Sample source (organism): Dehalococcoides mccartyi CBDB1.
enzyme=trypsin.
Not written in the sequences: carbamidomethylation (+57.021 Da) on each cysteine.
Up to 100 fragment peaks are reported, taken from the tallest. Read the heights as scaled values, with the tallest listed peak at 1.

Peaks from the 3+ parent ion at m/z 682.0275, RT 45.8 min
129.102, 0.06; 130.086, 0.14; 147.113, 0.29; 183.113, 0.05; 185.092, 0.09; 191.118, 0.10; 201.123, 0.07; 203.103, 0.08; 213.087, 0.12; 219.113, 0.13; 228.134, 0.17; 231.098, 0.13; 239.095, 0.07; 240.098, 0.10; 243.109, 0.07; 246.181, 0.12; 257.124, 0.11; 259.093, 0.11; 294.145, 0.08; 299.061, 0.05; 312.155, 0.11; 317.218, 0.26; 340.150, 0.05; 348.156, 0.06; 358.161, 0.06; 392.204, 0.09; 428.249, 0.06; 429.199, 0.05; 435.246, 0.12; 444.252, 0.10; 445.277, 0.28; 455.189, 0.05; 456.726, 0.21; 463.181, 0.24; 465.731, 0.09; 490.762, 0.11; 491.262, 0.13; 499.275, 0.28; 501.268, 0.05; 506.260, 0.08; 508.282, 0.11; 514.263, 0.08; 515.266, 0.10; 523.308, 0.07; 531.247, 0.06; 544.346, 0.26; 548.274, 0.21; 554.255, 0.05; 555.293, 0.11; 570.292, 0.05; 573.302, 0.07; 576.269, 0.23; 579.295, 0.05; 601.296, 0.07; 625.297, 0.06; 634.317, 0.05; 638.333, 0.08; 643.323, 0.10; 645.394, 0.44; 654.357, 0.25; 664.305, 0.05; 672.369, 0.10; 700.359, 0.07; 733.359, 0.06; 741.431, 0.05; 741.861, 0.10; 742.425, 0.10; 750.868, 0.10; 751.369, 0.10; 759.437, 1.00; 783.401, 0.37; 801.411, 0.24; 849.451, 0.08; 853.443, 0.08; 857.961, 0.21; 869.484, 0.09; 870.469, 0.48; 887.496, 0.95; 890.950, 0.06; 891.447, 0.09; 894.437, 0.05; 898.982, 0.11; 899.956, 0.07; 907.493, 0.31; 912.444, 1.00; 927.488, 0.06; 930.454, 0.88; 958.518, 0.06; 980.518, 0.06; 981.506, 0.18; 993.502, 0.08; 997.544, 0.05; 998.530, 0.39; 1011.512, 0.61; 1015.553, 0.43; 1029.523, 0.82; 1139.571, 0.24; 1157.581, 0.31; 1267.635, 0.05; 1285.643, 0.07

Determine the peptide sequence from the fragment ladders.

The 3+ precursor ion, m/z 682.0275, has neutral mass 2043.061 Da.

y ladder, starting at 19.018 for water plus a proton, read from the C-terminus:
y1 147.113: +128.095 = K
y2 246.181: +99.068 = V
y3 317.218: +71.037 = A
y4 445.277: +128.059 = Q
y5 544.346: +99.069 = V
y6 645.394: +101.048 = T
y7 759.437: +114.043 = N
y8 887.496: +128.059 = Q
y9 1015.553: +128.057 = Q
The gap from the last y ion to the whole peptide (MH+) is 1028.51, which corresponds to a gap that this step does not resolve

Starting from a proton (1.007), the b series reads from the N-terminus:
b2 231.098: +230.091 = a gap consistent with E + T, or M + V
b? 573.302: +342.204 = a gap that this step does not resolve
b? 672.369: +99.067 = V
b? 801.411: +129.042 = E
b? 930.454: +129.043 = E
b? 1029.523: +99.069 = V
b? 1157.581: +128.058 = Q
b? 1285.643: +128.062 = Q

The steps fix <gap 230.091><gap 342.204>VEEVQQNTVQAVK, where a mass stands for residues that they leave open.

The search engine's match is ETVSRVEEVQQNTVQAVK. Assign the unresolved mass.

Gap 230.091 -> ET (230.090)
Gap 342.204 -> VSR (342.202)
Whole peptide: calculated 2043.060 Da, measured 2043.061.

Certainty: 99%
Labelled peaks: 912.44 b8-H2O+; 759.44 y7+; 887.50 y8+; 930.45 b8+; 1029.52 b9+; 1011.51 b9-H2O+; 870.47 y8-NH3+; 645.39 y6+; 1015.55 y9+; 998.53 y9-NH3+; 783.40 b7-H2O+; 907.49 y16++; 1157.58 b10+; 147.11 y1+; 499.28 y9-H2O++; 445.28 y4+; 317.22 y3+; 544.35 y5+; 654.36 b6-H2O+; 801.41 b7+; 1139.57 b10-H2O+; 456.73 b8-H2O++; 857.96 y15++; 228.13 int(VQ); 130.09 y1-NH3+; 231.10 b2+; 246.18 y2+; 213.09 b2-H2O+; 435.25 y8-H2O++; 257.12 int(QQ); 555.29 b5-H2O+; 898.98 y16-NH3++; 312.16 b3-H2O+; 259.09 int(EE); 508.28 y9++; 444.25 y8++; 741.86 b13-H2O++; 751.37 b13++ 13C; 515.27 b9++; 643.32 b11++; 750.87 b13++; 672.37 b6+; 465.73 b8++; 891.45 b16-H2O++ 13C; 869.48 y8-H2O+; 392.20 b7-H2O++; 514.26 int(RVEE); 203.10 a2+; 849.45 y15-NH3++; 506.26 b9-H2O++; 573.30 b5+; 899.96 b16++; 1285.64 b11+; 243.11 int(QN); 201.12 int(TV); 428.25 y4-NH3+; 129.10 y1-H2O+; 358.16 int(VEE); 890.95 b16-H2O++; 634.32 b11-H2O++; 340.15 int(VEE-H2O); 1267.64 b11-H2O+; 741.43 y7-H2O+; 579.30 b10++; 997.54 y9-H2O+; 570.29 b10-H2O++; 183.11 int(TV-H2O)